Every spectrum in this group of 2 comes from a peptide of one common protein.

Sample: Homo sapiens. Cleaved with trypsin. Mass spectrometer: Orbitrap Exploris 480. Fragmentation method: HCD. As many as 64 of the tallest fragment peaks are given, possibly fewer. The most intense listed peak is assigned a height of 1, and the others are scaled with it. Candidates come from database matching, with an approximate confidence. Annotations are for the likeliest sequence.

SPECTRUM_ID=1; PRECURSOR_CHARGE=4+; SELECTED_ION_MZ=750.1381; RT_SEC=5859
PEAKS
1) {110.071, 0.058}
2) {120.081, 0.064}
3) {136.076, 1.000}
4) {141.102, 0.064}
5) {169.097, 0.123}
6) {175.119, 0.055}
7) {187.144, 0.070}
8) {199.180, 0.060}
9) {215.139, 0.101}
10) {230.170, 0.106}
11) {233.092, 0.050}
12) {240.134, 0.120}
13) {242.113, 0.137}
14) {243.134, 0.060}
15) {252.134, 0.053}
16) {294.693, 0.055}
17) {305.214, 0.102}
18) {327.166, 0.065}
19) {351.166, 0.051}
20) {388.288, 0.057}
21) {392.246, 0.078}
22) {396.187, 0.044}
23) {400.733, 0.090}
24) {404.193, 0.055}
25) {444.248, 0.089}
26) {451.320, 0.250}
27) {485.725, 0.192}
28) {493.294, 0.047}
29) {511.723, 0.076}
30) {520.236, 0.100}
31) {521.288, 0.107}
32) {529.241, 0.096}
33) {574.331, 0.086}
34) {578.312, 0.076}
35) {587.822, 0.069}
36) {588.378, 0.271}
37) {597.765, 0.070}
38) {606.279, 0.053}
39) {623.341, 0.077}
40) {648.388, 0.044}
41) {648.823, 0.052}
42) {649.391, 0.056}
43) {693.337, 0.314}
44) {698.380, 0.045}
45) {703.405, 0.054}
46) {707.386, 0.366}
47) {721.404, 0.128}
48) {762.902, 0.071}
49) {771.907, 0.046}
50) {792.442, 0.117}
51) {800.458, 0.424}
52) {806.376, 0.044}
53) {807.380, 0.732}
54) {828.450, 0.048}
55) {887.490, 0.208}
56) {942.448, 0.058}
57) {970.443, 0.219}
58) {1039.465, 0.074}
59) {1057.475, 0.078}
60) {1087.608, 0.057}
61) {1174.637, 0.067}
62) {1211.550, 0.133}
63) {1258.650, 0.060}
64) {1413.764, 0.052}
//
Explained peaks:
m/z 451.320: y1
m/z 588.378: y2
m/z 294.693: y2²⁺
m/z 703.405: y3
m/z 800.458: y4
m/z 400.733: y4²⁺
m/z 887.490: y5
m/z 444.248: y5²⁺
m/z 1087.608: y7
m/z 1174.637: y8
m/z 587.822: y8²⁺
m/z 623.341: y9²⁺
m/z 1413.764: y11
m/z 707.386: y11²⁺
m/z 771.907: y12²⁺
m/z 828.450: y13²⁺
m/z 392.246: b1
m/z 521.288: b2
m/z 578.312: b3
m/z 693.337: b4
m/z 807.380: b5
m/z 970.443: b6
m/z 1057.475: b7
m/z 698.380: y11-H2O²⁺
m/z 762.902: y12-H2O²⁺
m/z 1039.465: b7-H2O
m/z 1211.550: b9-H2O
m/z 493.294: a2
m/z 942.448: a6
m/z 141.102: internal PA-CO
m/z 169.097: internal PA
m/z 187.144: internal TL-CO
m/z 215.139: internal TL
m/z 240.134: internal PAA
m/z 243.134: internal LE
m/z 327.166: internal PAAS
m/z 110.071: imm(H)
m/z 136.076: imm(Y)
m/z 305.214: intact tag
Candidate peptides:
- (+304.21)-SEGDNYSATLLEPAASSLSPDHK(+304.21): 99%

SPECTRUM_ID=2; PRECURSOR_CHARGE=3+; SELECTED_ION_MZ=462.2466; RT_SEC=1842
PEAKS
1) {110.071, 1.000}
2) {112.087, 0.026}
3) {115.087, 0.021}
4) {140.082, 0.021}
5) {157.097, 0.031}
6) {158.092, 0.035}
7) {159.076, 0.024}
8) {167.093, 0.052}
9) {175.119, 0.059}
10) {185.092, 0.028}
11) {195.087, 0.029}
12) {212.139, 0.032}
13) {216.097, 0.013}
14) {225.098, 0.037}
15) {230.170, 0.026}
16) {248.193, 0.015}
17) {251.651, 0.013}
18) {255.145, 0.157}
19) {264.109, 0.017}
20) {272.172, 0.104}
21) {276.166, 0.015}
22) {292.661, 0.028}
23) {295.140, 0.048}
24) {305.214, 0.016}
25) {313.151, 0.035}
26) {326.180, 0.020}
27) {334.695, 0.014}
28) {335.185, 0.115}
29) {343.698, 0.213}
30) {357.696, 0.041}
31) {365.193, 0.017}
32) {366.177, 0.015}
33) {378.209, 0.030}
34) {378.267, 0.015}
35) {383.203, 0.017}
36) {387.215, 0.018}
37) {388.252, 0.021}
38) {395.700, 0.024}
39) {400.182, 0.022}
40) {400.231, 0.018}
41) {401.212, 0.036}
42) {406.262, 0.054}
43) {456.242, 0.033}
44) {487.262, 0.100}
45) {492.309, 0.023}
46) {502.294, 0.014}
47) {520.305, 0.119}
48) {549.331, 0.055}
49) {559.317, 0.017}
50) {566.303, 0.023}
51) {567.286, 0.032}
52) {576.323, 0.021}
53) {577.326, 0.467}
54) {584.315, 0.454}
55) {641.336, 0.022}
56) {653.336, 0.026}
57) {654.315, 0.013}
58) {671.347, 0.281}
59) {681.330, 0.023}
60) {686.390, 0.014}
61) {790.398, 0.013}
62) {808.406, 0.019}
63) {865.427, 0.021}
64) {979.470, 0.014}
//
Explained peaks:
m/z 175.119: y1
m/z 272.172: y2
m/z 400.231: y3
m/z 487.262: y4
m/z 584.315: y5
m/z 292.661: y5²⁺
m/z 671.347: y6
m/z 808.406: y7
m/z 865.427: y8
m/z 979.470: y9
m/z 406.262: b1
m/z 520.305: b2
m/z 577.326: b3
m/z 357.696: b4²⁺
m/z 401.212: b5²⁺
m/z 158.092: y1-NH3
m/z 255.145: y2-NH3
m/z 383.203: y3-NH3
m/z 566.303: y5-H2O
m/z 567.286: y5-NH3
m/z 653.336: y6-H2O
m/z 654.315: y6-NH3
m/z 790.398: y7-H2O
m/z 395.700: y7-H2O²⁺
m/z 502.294: b2-H2O
m/z 559.317: b3-H2O
m/z 378.267: a1
m/z 492.309: a2
m/z 549.331: a3
m/z 456.242: parent-H2O³⁺
m/z 157.097: internal SP-CO
m/z 167.093: internal GH-CO
m/z 185.092: internal SP
m/z 195.087: internal GH
m/z 216.097: internal SQ
m/z 225.098: internal HS
m/z 295.140: internal PSQ-H2O
m/z 313.151: internal PSQ
m/z 400.182: internal SPSQ
m/z 110.071: imm(H)
m/z 112.087: imm(R-NH3)
m/z 305.214: intact tag
Candidate peptides:
- (+304.21)-TNGHSPSQPR: 99%

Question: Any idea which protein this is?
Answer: PALM2-AKAP2 fusion protein (PALM2AKAP2, Q9Y2D5).

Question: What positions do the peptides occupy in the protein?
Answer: SEGDNYSATLLEPAASSLSPDHK (208-230), TNGHSPSQPR (362-371).

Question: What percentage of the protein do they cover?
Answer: Coverage by residue: 33 of 1103 (3%).